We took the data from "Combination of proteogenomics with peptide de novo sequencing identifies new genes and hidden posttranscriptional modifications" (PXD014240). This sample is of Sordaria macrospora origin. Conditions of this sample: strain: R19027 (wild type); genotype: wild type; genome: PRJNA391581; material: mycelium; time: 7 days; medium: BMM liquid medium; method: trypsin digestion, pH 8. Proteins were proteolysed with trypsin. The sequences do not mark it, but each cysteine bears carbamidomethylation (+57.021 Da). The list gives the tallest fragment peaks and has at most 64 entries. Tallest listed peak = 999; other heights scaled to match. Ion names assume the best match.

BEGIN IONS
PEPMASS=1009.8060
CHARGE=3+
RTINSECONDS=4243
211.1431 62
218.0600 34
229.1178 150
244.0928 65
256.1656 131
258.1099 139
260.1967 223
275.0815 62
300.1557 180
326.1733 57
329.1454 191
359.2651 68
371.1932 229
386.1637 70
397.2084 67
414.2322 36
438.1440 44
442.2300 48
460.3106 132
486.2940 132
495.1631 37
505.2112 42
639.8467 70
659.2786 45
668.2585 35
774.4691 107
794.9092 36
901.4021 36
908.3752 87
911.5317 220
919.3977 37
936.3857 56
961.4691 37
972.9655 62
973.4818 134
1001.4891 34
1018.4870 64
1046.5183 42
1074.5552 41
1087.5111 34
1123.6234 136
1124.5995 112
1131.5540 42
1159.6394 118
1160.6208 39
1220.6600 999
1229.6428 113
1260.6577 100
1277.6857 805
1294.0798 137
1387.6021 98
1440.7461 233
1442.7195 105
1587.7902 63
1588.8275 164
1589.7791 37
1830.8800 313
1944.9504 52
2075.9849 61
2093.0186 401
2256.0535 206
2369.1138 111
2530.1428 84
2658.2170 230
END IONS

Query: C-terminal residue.
Residue: lysine (K).

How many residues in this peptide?
The peptide has 28 residues.

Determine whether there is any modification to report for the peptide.
Negative.

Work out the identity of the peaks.
218.0600 internal GC, 229.1178 internal LD, 244.0928 internal DAG, 256.1656 b3, 260.1967 y2, 275.0815 internal CN, 300.1557 internal ALD, 359.2651 y3, 371.1932 b4, 414.2322 a5, 438.1440 internal CNY, 442.2300 b5, 460.3106 y4, 495.1631 internal GCNY, 659.2786 b7, 774.4691 y7, 911.5317 y8, 936.3857 b9, 972.9655 y18^2+, 1046.5183 y19^2+, 1123.6234 y10, 1220.6600 y11, 1260.6577 y12-17, 1277.6857 y12, 1440.7461 y13, 1830.8800 y17, 1944.9504 y18, 2369.1138 y21

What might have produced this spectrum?
AALDAGCNYFNGGEFYGPPDHNSLTVLK
Conf.: 99%

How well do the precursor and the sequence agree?
theoretical_mz=1009.8029; error=+3.1 ppm.

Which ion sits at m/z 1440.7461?
m/z 1440.7461 corresponds to y13, i.e. the last 13 residues (YGPPDHNSLTVLK), charge 1+.